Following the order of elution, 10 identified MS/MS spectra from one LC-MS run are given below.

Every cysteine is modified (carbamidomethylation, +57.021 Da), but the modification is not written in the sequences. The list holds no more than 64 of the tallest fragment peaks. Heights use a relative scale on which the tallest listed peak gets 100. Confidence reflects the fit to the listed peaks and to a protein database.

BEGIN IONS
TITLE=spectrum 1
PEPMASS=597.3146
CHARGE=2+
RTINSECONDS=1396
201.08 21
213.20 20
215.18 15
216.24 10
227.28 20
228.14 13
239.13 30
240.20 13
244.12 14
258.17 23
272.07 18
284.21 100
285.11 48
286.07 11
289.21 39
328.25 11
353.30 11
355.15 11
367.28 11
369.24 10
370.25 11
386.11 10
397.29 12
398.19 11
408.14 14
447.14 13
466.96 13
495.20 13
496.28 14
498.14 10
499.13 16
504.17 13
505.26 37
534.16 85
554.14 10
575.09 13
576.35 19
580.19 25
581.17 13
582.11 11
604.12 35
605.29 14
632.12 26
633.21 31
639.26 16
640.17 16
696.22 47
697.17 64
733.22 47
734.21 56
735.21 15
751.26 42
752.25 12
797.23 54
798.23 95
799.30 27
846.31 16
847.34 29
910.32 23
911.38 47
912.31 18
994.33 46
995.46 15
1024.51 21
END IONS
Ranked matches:
  AVIITGGSSGM[Oxidation]GK: 99%
PTMs: oxidation on M11
Identified fragments:
  284.21 b3+
  797.23 y9+
  696.22 y8+
  910.32 y10+
  639.26 y7+
  408.14 y4+
  495.20 y5+
  397.29 b4+
  498.14 b5+
  369.24 a4+

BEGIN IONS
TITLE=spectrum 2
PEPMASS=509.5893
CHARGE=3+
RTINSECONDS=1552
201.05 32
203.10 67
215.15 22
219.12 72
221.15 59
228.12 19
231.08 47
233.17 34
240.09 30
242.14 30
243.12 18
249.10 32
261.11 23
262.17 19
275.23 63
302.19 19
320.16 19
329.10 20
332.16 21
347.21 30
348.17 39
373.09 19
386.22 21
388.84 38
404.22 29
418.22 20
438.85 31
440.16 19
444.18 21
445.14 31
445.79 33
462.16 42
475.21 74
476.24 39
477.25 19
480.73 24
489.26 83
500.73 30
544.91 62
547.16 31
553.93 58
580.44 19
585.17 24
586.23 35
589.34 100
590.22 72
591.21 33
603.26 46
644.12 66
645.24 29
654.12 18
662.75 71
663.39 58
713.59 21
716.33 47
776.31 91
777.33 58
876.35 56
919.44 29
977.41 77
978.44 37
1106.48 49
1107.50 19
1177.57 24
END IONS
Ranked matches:
  TTFAETCLQAEKK: 99%
PTMs: only the fixed ones
Identified fragments:
  589.34 y10++
  489.26 y8++
  977.41 y8+
  475.21 y4+
  662.75 y11++
  203.10 b2+
  275.23 y2+
  553.93 y9++
  876.35 y7+
  1106.48 y9+
  716.33 y6+
  603.26 y5+
  978.44 y8+ 13C
  438.85 y7++
  404.22 y3+
  480.73 y8-NH3++ or y8-H2O++
  585.17 y5-H2O+
  1177.57 y10+
  386.22 y3-H2O+
  713.59 y12++
  332.16 b3-H2O+
  580.44 y10-H2O++
  302.19 y5++
  1107.50 y9+ 13C

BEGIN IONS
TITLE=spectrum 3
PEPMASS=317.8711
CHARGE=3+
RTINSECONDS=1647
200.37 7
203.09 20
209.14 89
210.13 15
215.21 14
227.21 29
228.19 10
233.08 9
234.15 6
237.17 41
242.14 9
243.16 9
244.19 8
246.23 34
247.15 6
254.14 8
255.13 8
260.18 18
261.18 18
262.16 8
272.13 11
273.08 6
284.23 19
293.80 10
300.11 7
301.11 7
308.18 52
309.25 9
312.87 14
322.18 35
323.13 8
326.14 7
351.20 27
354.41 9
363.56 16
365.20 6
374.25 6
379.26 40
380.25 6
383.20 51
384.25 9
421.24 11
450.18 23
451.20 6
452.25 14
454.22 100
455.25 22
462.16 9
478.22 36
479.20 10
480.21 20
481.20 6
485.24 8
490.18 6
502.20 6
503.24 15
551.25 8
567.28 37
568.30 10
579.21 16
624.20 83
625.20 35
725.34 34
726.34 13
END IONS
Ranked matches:
  LITGIAHVK: 99%
PTMs: none
Identified fragments:
  454.22 y4+
  209.14 b2-H2O+ or y6+++
  624.20 y6+
  383.20 y3+
  567.28 y5+
  625.20 y6+ 13C
  246.23 y2+
  725.34 y7+
  227.21 b2+
  455.25 y4+ 13C
  284.23 y5++
  312.87 y6++
  726.34 y7+ 13C
  568.30 y5+ 13C
  384.25 y3+ 13C
  300.11 a3+
  365.20 y3-H2O+

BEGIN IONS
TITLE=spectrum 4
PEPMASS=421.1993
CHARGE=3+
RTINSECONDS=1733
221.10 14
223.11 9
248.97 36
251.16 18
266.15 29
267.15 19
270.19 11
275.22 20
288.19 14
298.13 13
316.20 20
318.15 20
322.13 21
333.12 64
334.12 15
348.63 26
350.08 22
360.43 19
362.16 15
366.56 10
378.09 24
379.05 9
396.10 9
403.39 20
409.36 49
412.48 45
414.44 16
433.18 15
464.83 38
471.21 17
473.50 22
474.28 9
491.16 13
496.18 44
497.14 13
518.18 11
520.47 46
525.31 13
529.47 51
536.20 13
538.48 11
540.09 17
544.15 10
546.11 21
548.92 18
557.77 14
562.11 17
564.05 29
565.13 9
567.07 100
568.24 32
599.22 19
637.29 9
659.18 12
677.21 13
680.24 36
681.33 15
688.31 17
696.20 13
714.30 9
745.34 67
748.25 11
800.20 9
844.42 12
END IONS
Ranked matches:
  EGEEHLAYWK: 99%
PTMs: none
Identified fragments:
  567.07 y4+ or y9++
  333.12 y2+
  409.36 y6++
  496.18 y3+
  680.24 y5+
  681.33 y5+ 13C
  497.14 y3+ 13C
  538.48 y8++

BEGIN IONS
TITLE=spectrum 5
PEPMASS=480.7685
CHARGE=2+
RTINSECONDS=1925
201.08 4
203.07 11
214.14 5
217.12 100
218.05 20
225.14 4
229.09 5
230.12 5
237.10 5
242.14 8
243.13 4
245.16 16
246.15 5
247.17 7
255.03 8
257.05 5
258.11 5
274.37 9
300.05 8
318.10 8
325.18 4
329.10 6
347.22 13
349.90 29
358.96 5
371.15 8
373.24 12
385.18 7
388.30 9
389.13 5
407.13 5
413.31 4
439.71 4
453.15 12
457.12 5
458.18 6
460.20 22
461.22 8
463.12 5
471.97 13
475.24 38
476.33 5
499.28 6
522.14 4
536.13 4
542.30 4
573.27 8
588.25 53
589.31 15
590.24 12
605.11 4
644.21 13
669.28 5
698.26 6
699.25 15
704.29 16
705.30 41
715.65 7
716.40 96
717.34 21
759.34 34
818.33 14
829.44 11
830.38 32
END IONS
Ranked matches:
  MIQLSNVR: 99%
PTMs: none
Identified fragments:
  217.12 a2+
  716.40 y6+
  588.25 y5+
  475.24 y4+
  349.90 y6-H2O++
  717.34 y6+ 13C
  245.16 b2+
  589.31 y5+ 13C
  471.97 parent-H2O++
  373.24 b3+
  829.44 y7+
  274.37 y2+
  388.30 y3+
  573.27 b5+
  669.28 b6-H2O+
  476.33 y4+ 13C

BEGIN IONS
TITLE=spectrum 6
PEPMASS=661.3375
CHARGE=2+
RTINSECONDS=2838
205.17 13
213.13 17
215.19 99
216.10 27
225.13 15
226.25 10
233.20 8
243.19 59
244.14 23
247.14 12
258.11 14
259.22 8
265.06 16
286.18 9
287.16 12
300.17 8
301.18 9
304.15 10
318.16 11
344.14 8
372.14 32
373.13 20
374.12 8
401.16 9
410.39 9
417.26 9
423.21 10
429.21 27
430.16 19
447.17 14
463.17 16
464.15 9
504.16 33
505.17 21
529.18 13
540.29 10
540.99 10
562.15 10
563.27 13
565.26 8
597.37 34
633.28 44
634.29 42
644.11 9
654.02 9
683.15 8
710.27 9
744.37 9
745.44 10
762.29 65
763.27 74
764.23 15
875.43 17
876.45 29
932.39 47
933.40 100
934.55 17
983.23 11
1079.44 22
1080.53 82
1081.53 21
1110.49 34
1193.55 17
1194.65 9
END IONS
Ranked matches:
  ELFGLEESLER: 99%
PTMs: none
Identified fragments:
  215.19 a2+
  762.29 y6+
  243.19 b2+
  932.39 y8+
  633.28 y5+
  504.16 y4+
  372.14 b3-H2O+
  429.21 b4-H2O+ or y7-H2O++
  1079.44 y9+
  875.43 y7+
  225.13 b2-H2O+
  447.17 b4+
  304.15 y2+
  540.29 y9++
  417.26 y3+

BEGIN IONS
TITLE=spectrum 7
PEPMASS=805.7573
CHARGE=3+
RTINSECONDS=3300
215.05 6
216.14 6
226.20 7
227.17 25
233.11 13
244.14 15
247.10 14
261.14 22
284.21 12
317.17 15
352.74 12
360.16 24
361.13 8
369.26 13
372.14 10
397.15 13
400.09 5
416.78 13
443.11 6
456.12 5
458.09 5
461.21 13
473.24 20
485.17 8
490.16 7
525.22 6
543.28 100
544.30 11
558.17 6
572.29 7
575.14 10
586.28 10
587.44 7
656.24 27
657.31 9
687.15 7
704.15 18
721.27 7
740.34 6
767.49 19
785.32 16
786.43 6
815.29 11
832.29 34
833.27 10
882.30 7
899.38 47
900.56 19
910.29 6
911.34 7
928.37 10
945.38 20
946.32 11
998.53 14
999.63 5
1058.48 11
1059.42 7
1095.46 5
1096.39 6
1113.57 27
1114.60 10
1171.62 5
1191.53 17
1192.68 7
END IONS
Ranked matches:
  LIPYVTNEQIMDVNELPEGIK: 99%
PTMs: none
Identified fragments:
  543.28 y5+
  899.38 y8+
  656.24 y6+
  1113.57 y10+
  227.17 b2+
  900.56 y8+ 13C
  785.32 y7+
  317.17 y3+
  244.14 b4++
  998.53 y9+
  1058.48 b9+
  544.30 y5+ 13C
  586.28 b5+ or b10++
  1114.60 y10+ 13C
  657.31 y6+ 13C
  1059.42 b9+ 13C
  786.43 y7+ 13C
  525.22 y5-H2O+
  999.63 y9+ 13C
  1171.62 b10+

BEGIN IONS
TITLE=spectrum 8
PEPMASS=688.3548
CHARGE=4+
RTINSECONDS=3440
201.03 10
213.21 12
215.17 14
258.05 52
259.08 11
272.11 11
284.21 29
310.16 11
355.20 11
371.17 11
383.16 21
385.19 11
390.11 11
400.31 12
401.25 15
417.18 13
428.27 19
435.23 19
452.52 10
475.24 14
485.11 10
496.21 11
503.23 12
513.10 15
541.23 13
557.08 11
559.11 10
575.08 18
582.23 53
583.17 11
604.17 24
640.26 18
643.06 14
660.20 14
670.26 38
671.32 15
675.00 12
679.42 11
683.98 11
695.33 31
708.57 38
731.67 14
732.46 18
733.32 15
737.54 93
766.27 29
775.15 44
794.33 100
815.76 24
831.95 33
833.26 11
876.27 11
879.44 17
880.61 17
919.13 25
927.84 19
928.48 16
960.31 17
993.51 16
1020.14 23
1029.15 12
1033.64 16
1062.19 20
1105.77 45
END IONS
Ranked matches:
  SGLLGISGFSSDLRDIVEATKEGNER: 99%
PTMs: none
Identified fragments:
  794.33 y22+++
  737.54 y20+++
  582.23 y15+++
  258.05 b3+
  1105.77 y20++
  775.15 y21+++
  708.57 y19+++
  831.95 y23+++
  604.17 y5+
  1062.19 y19++
  428.27 b5+
  732.46 y6+
  1033.64 y18++ or y9+
  475.24 y4+
  541.23 b6+
  833.26 y7+
  683.98 parent-H2O++++
  371.17 b4+

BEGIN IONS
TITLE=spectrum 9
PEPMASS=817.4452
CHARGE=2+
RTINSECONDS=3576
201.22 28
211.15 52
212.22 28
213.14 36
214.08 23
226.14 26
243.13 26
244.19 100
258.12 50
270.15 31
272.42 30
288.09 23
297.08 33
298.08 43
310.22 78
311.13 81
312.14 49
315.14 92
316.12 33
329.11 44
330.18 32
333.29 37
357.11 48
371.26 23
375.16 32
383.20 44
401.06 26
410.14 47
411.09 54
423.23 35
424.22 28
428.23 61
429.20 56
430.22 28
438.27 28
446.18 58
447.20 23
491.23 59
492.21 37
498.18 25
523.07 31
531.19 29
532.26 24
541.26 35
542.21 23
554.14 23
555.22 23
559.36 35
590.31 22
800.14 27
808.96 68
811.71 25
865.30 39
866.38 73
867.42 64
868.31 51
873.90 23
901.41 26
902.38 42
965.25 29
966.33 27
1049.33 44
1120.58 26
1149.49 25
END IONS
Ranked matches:
  QGEISAFSAIVSSLPK: 90%
PTMs: none
Identified fragments:
  244.19 y2+
  315.14 b3+
  428.23 b4+
  357.11 y3+
  410.14 b4-H2O+
  298.08 b3-NH3+
  297.08 b3-H2O+
  531.19 y5+
  901.41 y9+
  226.14 y2-H2O+
  498.18 b5-NH3+

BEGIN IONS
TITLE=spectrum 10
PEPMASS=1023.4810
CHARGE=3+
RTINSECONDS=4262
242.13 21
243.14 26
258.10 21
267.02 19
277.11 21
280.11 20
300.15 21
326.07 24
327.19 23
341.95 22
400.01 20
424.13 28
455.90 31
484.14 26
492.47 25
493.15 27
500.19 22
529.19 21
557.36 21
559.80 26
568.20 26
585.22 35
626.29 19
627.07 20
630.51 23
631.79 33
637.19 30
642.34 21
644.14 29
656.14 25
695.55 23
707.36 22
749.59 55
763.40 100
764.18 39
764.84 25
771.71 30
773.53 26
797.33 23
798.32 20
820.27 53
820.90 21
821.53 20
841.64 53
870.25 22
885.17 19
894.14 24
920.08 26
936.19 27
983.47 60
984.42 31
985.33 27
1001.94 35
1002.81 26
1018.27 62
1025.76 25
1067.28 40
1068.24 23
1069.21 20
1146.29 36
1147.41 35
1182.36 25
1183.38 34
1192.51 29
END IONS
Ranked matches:
  LADRPTTLDYIEHLFTDFFECHGDR: 99%
PTMs: only the fixed ones
Identified fragments:
  763.40 b13++
  983.47 b9+
  820.27 b14++
  1067.28 y8+
  1146.29 b10+
  1001.94 b17++
  984.42 b9+ 13C
  455.90 b4+
  637.19 b6-NH3+
  644.14 y5+
  484.14 y4+
  920.08 y7+
  492.47 b9++
  1182.36 y9+
  1068.24 y8+ 13C
  630.51 b11++
  300.15 b3+
  277.11 b5++
  642.34 y10++
  627.07 y5-NH3+

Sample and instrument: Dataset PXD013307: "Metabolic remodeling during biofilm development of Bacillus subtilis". The sample material stems from Bacillus subtilis subsp. subtilis NCIB 3610 = ATCC 6051 = DSM 10. Cell pellets lysed in 6 M guanidine HCl with heating, methanol precipitation, reduction/alkylation (TCEP/CAA) in urea, overnight trypsin digestion, Strata-X desalting; peptides analysed by nanoLC-MS/MS on Orbitrap instruments. Recorded for this sample: strain: NCIB 3610; material: pellicle biofilm cells; time: 32 h. Enzyme used for proteolysis: trypsin. The technique used to fragment the peptides was HCD. The fragment scans are low resolution (about ±0.5 m/z).